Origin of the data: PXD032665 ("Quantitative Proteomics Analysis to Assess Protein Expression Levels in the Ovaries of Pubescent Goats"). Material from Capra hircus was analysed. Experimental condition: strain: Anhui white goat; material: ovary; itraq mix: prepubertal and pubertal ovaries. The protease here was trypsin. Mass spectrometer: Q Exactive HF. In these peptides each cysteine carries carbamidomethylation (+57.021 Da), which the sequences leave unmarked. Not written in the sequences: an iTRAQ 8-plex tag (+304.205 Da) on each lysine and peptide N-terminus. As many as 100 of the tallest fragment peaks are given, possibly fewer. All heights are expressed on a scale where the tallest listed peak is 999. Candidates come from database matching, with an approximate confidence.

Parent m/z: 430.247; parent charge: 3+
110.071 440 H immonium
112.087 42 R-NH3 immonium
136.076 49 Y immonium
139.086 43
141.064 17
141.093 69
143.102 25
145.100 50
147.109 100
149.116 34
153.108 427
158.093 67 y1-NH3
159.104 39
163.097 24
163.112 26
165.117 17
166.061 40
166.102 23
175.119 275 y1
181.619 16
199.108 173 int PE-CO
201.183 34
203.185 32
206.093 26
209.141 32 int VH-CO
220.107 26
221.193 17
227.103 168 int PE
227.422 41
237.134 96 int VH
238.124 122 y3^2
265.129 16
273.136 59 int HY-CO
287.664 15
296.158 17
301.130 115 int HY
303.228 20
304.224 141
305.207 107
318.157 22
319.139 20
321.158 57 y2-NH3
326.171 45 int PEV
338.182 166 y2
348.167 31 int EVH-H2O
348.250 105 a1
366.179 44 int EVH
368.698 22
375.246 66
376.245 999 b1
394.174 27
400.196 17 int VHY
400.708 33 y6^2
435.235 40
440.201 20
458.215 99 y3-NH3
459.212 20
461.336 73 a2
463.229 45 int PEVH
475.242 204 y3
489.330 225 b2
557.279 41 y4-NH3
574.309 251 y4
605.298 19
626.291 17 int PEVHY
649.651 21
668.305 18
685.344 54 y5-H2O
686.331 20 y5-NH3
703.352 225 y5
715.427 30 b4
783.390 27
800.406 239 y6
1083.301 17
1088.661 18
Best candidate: ALPEVHYR (confidence 0.99)
Molecular formula: C52[13C]7H93N16[15N]O15
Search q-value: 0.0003
Source protein: Galactose-1-phosphate uridylyltransferase (GALT, A0A8C2NVD4)
Protein positions: 360-367
Organism: Capra hircus
Neutral mass: 1287.719 Da